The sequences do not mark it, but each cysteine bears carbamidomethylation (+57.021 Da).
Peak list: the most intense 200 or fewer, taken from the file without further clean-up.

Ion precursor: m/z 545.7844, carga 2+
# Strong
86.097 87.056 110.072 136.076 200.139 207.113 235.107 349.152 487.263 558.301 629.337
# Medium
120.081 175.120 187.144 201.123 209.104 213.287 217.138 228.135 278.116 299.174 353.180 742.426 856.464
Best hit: AYNLAAPASGR [99%]
Modifications: none | Molecular formula: C47H75N15O15 | Monoisotopic mass: 1089.5567 Da | Error: -2.3 ppm | Explained intensity: 82% | Cleavages seen: 6 of 10 | Observed mass: 1089.554 Da
Interpreted peaks: y7 = 629.337, y5 = 487.263, y6 = 558.301, a2 = 207.113, Y immonium = 136.076, b3 = 349.152, b2 = 235.107, N immonium = 87.056, internal-NL-CO = 200.139, L/I immonium = 86.097, y1 = 175.120, y8 = 742.426, internal-NL = 228.135, y9 = 856.464, internal-YN = 278.116, internal-NLA = 299.174

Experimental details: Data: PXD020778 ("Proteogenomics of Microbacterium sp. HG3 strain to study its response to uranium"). Material from Microbacterium sp. was analysed. Experimental condition: strain: HG3. Proteins were digested with trypsin. The mass spectrometer was Q Exactive HF.